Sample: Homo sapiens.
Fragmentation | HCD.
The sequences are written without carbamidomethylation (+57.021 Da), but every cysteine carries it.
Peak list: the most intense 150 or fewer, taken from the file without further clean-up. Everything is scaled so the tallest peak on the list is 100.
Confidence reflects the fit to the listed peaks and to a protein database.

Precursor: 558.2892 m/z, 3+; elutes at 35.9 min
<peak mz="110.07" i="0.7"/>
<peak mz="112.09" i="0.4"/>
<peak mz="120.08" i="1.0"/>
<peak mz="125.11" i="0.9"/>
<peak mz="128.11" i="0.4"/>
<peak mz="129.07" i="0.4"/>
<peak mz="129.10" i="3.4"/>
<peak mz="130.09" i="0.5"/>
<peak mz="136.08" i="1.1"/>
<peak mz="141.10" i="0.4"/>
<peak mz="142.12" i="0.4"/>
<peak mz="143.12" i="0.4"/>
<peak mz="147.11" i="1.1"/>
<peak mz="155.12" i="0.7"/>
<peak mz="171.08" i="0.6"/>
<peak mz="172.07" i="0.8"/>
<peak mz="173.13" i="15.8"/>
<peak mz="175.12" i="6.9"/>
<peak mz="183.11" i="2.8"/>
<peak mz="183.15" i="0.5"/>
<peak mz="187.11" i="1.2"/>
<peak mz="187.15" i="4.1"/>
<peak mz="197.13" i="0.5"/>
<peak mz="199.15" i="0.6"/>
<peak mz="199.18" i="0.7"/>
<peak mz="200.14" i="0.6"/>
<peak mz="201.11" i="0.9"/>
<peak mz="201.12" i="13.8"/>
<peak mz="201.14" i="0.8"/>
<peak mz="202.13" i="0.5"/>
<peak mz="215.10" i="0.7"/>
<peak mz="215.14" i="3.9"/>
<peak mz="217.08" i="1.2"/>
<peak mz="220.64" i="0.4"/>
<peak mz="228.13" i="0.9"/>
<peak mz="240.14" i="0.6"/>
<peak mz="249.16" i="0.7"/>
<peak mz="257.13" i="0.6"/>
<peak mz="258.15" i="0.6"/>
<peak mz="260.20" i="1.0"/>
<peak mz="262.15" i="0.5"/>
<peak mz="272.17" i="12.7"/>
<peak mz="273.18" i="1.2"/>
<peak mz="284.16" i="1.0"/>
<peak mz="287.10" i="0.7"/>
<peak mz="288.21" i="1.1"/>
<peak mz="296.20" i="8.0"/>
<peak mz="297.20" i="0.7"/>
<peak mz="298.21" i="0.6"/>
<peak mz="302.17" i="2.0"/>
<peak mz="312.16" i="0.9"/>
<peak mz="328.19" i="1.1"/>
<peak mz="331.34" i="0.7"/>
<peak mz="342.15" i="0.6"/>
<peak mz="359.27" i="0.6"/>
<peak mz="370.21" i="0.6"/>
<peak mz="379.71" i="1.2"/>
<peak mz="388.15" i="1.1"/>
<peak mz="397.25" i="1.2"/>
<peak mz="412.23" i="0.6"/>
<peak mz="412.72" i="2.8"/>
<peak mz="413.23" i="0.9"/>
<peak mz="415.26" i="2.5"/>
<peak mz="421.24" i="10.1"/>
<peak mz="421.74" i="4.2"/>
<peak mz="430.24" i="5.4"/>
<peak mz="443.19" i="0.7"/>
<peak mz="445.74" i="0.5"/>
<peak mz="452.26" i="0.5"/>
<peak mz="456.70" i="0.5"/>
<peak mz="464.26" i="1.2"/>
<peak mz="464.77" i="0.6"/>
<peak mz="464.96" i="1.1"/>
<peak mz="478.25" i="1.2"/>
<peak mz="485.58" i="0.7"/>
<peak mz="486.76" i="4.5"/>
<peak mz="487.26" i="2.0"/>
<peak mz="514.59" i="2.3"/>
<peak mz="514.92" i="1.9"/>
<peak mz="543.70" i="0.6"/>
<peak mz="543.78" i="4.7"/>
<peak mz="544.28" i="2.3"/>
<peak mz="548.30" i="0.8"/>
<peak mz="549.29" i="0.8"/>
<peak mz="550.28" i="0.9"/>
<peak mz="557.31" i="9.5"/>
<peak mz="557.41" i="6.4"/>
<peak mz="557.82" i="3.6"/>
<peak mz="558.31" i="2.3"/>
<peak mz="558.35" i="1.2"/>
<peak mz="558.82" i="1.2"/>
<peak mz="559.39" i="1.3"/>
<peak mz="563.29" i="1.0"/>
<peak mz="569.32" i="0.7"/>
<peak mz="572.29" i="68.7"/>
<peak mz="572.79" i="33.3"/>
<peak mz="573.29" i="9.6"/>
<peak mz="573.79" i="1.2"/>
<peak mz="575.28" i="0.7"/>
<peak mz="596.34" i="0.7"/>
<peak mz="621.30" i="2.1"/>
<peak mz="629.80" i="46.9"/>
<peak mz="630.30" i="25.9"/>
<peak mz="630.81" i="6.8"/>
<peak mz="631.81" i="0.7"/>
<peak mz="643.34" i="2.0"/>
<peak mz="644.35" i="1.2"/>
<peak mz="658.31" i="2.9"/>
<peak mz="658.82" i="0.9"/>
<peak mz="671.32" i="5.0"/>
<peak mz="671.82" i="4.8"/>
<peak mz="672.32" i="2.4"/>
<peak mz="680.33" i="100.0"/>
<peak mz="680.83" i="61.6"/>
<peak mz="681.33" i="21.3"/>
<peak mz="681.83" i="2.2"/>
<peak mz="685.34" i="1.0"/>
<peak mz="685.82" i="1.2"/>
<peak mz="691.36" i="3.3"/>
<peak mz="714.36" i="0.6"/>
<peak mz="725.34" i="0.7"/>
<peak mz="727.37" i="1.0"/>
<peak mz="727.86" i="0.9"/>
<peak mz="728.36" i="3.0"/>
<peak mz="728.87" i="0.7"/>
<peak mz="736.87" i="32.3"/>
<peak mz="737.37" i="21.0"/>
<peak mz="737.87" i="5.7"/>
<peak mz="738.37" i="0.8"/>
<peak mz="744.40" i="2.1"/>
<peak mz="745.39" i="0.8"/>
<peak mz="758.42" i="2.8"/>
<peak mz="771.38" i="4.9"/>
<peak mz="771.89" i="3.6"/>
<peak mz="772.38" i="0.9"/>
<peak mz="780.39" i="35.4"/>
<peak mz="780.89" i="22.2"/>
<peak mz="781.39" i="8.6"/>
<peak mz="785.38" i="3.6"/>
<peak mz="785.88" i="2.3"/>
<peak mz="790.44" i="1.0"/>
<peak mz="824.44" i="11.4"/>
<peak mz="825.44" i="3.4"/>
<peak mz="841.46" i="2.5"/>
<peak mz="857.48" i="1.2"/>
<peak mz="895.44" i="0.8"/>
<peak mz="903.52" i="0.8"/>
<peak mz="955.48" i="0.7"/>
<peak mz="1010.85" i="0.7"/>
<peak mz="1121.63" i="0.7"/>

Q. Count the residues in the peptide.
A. It has 16 residues.

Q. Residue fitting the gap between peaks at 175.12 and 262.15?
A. The gap is 87.03, which matches serine (S), residue mass 87.03.

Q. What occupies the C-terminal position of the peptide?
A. Arginine (R)

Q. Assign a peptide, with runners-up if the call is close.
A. LSITDGNMPGTRPASR
Confidence: confident, 99%
Other contenders: none

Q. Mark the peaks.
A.
immonium R-NH3: 112.09
internal-GN: 172.07
a2: 173.13
y1: 175.12
b2-H2O: 183.11
internal-IT-CO: 187.15
internal-IT-H2O: 197.13
b2: 201.12
b2 iso1: 202.13
internal-IT: 215.14
internal-TD: 217.08
y2: 262.15
internal-SIT-H2O: 284.16
internal-DGN: 287.10
b3-H2O: 296.20
b3-H2O iso1: 297.20
internal-SIT: 302.17
internal-TDGN: 388.15
b4-H2O: 397.25
y4-H2O: 412.23
y8-NH3++: 412.72
y8-NH3++ iso1: 413.23
b4: 415.26
y8++: 421.24
y8++ iso1: 421.74
y4: 430.24
y9-NH3++: 478.25
y9++: 486.76
y9++ iso1: 487.26
y10++: 543.78
y10++ iso1: 544.28
y11-H2O++: 563.29
y5-NH3: 569.32
y11++: 572.29
y11++ iso1: 572.79
y11++ iso2: 573.29
y11++ iso3: 573.79
y12++: 629.80
y12++ iso1: 630.30
y12++ iso2: 630.81
y13++: 680.33
y13++ iso1: 680.83
y13++ iso2: 681.33
y13++ iso3: 681.83
y14-H2O++: 727.86
y14++: 736.87
y14++ iso1: 737.37
y14++ iso2: 737.87
y14++ iso3: 738.37
y15-H2O++: 771.38
y15++: 780.39
y15++ iso1: 780.89
y15++ iso2: 781.39
y8-NH3: 824.44
y8-NH3 iso1: 825.44
y8: 841.46
y9-NH3: 955.48